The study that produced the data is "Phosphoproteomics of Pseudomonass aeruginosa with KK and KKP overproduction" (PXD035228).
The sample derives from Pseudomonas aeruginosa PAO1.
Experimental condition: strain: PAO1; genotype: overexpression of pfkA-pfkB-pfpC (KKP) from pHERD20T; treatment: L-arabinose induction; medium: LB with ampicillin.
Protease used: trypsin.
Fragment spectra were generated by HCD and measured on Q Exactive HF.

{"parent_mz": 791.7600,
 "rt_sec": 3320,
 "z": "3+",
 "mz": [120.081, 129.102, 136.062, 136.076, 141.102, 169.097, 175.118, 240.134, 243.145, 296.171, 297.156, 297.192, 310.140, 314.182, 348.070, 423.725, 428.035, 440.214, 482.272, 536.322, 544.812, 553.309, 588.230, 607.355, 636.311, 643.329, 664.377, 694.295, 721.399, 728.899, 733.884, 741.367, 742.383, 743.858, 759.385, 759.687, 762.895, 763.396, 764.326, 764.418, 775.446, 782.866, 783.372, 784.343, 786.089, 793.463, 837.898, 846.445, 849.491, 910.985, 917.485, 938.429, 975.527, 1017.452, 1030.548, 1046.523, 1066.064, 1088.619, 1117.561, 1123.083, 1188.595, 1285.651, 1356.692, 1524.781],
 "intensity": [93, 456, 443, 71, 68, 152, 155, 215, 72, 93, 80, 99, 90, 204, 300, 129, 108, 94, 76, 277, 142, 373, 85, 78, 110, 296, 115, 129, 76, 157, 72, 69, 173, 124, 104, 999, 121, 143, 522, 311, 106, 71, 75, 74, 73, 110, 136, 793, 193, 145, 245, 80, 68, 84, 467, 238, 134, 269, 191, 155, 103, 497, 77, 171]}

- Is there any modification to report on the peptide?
  None to report.

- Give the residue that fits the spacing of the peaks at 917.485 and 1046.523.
  Observed 129.038, residue mass 129.043, matched to glutamate (E).

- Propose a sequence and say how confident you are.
  KNAPAAPAKPAAPAAEAPIFAAGDR
Confidence in the match: secure, 99%

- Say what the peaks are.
  y8 846.45; y13 1285.65; y22(2+) 1030.55; b6 553.31; b17(2+) 764.42; y13(2+) 643.33; int. PAAPAK 536.32; b12 1088.62; y9 917.49; y10 1046.52; int. APA 240.13; b3 314.18; b9 849.49; y11 1117.56; y16 1524.78; b16(2+) 728.90; y1 175.12; y24(2+) 1123.08; int. AP 169.10; y19(2+) 910.99; y16(2+) isotope 763.40; b12(2+) 544.81; y23(2+) 1066.06; y8(2+) 423.73; y16(2+) 762.90; b15(2+) 664.38; y6 636.31; y12 1188.60; int. PAK 297.19; int. PAAEA 440.21; F immonium 120.08; b3-H2O 296.17; b3-NH3 297.16; y14 1356.69; b8 721.40; b5 482.27; p-NH3(3+) 786.09; b2 243.15; int. AP-CO 141.10

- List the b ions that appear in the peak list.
  b2, b3, b5, b6, b8, b9, b12, b15, b16 and b17.

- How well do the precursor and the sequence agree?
  Theoretical m/z 791.7606; mass error -0.8 ppm.